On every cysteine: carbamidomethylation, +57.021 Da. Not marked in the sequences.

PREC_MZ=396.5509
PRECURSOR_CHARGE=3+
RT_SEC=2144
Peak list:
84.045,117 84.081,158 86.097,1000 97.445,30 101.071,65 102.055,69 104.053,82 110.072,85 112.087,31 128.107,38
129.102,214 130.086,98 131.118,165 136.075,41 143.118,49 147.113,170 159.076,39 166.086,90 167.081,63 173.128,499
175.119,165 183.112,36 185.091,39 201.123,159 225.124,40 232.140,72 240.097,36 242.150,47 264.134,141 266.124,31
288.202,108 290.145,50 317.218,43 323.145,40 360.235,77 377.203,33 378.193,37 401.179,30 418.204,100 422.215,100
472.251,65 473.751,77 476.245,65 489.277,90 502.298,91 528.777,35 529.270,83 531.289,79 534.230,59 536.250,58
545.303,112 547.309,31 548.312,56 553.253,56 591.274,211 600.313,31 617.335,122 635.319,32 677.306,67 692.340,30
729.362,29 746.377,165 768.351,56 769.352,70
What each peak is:
ion	m/z
E-H2O immonium	84.05
K-NH3 immonium	84.08
L/I immonium	86.10
Q immonium	101.07
E immonium	102.06
R-NH3 immonium	112.09
y1	175.12
b2-NH3	225.12
y2	232.14
b2	242.15
y3	360.24
y4-NH3	472.25
y8++	473.75
y4	489.28
y9-H2O++	528.78
y9-NH3++	529.27
y5-NH3	600.31
y5	617.34
y6	746.38
Plausible peptides:
1) LQSLEQEKGR (99%)
Modifications: none
Error: +0.2 ppm
Explained intensity: 40%
Protein's organism: Mus musculus
Order not shown by the fragments: L1-Q2, S3-L4

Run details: Organism(s): Mus musculus. Enzymatic digestion was performed using trypsin. The spectra come from Q Exactive Plus, and fragmentation was by HCD.